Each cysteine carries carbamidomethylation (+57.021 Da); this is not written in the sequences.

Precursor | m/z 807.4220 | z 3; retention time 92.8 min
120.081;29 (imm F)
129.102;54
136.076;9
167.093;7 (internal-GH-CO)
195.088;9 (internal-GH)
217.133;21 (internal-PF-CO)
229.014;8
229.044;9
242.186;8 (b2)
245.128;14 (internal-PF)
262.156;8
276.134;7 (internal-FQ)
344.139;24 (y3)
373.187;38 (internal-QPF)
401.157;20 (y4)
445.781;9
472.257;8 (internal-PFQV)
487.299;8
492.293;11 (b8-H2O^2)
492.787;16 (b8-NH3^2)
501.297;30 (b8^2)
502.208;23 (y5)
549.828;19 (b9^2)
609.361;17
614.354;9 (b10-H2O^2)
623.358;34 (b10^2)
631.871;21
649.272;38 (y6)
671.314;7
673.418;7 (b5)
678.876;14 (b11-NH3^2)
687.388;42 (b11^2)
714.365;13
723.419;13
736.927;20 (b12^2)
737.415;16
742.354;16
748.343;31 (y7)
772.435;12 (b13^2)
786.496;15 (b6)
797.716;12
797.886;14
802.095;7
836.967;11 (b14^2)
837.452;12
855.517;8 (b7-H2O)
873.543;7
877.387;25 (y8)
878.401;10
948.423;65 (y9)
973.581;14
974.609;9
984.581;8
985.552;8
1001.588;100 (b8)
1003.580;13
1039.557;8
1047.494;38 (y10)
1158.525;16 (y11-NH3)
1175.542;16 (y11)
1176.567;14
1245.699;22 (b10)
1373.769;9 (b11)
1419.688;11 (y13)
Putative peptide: KIQRFLSQPFQVAEVFTGHMG, 99%
Modifications: none | Chemical formula: C111H170N30O29S | Precursor error: -1.2 ppm | Intensity explained: 71% | Bond coverage: 14 of 20 | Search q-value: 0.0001 | Source protein: ATP synthase F(1) complex subunit beta, mitochondrial (ATP5F1B, P06576) | Protein positions: 459-479 | Measured neutral mass: 2419.244 Da | Order not fixed by the main ion series: K1-I2, Q3-F5, S7-Q8, H19-G21

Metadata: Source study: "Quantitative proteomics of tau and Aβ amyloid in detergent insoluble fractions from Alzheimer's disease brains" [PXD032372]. The sample derives from Homo sapiens. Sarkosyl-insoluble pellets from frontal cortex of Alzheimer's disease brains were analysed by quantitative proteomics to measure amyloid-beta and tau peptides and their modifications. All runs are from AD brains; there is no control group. Conditions of this sample: material: frontal cortex; clinical group: Alzheimer's disease. The sample was digested using Lys-N. Fragmentation by HCD; spectra measured on Orbitrap Eclipse.